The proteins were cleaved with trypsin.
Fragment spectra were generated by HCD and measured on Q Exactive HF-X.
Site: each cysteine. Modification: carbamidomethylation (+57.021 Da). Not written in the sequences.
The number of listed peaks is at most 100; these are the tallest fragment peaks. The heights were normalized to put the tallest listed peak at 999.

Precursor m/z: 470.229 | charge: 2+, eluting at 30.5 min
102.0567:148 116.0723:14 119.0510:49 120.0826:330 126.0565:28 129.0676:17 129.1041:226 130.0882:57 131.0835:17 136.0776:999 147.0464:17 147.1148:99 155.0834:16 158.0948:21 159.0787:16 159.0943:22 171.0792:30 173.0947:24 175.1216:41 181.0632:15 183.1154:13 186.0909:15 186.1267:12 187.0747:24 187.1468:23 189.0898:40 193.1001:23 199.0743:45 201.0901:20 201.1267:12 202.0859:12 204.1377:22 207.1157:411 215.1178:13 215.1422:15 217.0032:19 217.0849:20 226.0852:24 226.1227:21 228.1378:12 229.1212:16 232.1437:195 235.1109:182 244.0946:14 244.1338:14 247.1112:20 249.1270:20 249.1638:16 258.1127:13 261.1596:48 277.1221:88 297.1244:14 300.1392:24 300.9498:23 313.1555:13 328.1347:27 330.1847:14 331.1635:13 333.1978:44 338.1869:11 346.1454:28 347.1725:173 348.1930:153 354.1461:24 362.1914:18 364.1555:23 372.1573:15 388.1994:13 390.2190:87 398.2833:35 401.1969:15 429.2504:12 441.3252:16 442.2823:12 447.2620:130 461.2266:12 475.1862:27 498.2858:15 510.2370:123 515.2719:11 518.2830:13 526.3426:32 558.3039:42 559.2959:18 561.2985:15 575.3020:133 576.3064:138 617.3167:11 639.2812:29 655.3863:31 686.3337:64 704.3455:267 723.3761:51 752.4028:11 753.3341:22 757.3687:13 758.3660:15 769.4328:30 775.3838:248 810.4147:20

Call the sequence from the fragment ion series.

Precursor: m/z 470.229; charge: 2+; neutral mass: 938.443 Da.

Beginning at water plus a proton (19.018), read the y ions from the C-terminus:
y1 147.1148: +128.0970 = K
y2 261.1596: +114.0448 = N
y3 348.1930: +87.0334 = S
y4 447.2620: +99.0690 = V
y5 576.3064: +129.0444 = E
y6 723.3761: +147.0697 = F
y7 810.4147: +87.0386 = S
From the last y ion to the intact peptide (MH+): 129.04 = E

b series (read from the N-terminus; start 1.007, a proton):
b2 217.0849: +216.0776 = a gap that fits D + T, or E + S (order open)
b3 364.1555: +147.0706 = F

Peptide match ESFEVSNK; calc. mass 938.435 Da.

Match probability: 0.90
Assigned peaks: y1 147.1148, y2 261.1596, y3 348.1930, y4 447.2620, y5 576.3064, y6 723.3761, y6 2+ 362.1914, y7 810.4147, b2 217.0849, b3 364.1555, y1-H2O 129.1041, y1-NH3 130.0882, y2-NH3 244.1338, y3-H2O 330.1847, y3-NH3 331.1635, y4-H2O 429.2504, b2-H2O 199.0743, b3-H2O 346.1454, b4-H2O 475.1862, a1 102.0567, a2 189.0898, prec-H2O 2+ 461.2266, F immonium 120.0826